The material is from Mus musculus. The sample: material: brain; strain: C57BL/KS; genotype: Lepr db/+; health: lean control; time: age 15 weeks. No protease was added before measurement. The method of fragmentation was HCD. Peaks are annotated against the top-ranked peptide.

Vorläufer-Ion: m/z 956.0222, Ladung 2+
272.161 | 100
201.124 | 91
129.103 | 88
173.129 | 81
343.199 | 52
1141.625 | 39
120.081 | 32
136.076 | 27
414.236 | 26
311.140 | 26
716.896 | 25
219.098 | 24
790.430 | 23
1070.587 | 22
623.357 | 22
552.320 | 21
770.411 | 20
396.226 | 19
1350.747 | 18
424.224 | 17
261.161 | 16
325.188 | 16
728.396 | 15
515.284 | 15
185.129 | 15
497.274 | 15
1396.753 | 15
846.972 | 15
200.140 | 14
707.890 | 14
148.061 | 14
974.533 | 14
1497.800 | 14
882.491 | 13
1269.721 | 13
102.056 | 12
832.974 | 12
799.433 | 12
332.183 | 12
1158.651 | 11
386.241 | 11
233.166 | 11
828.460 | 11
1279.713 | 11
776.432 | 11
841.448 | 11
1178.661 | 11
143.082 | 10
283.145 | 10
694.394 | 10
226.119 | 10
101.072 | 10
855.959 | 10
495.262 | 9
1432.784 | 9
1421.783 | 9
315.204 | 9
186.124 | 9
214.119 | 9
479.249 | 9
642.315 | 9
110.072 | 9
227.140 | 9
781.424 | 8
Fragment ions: [(148.061, "y1"), (219.098, "y2"), (332.183, "y3"), (479.249, "y4"), (642.315, "y5"), (770.411, "y6"), (841.448, "y7"), (1396.753, "y12"), (1497.800, "y13"), (855.959, "y16²⁺"), (201.124, "b2"), (272.161, "b3"), (343.199, "b4"), (414.236, "b5"), (515.284, "b6"), (828.460, "b9"), (1070.587, "b11"), (1141.625, "b12"), (1269.721, "b13"), (1432.784, "b14"), (716.896, "b14²⁺"), (790.430, "b15²⁺"), (846.972, "b16²⁺"), (882.491, "b17²⁺"), (325.188, "b4-H2O"), (396.226, "b5-H2O"), (497.274, "b6-H2O"), (707.890, "b14-H2O²⁺"), (781.424, "b15-H2O²⁺"), (173.129, "a2"), (315.204, "a4"), (386.241, "a5"), (143.082, "AA internal"), (185.129, "LA internal"), (186.124, "GK internal"), (200.140, "AK internal"), (214.119, "AAA internal"), (233.166, "FL-CO internal"), (261.161, "FL internal"), (283.145, "YF-CO internal"), (311.140, "YF internal"), (424.224, "YFL internal"), (495.262, "YFLA internal"), (552.320, "KYFL internal"), (101.072, "imm(Q)"), (102.056, "imm(E)"), (120.081, "imm(F)"), (136.076, "imm(Y)")]
Assignment: SLAAATGKQELAKYFLAE - 99%
Precursor mass error: +7.8 ppm
Explained intensity: 79%
Bonds covered: 13 of 17
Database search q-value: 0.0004
Protein match: Somatostatin (Sst, P60041)
Protein's organism: Mus musculus
Neutral mass: 1910.030 Da
Order taken from the database: S1-L2, G7-Q9, E10-L11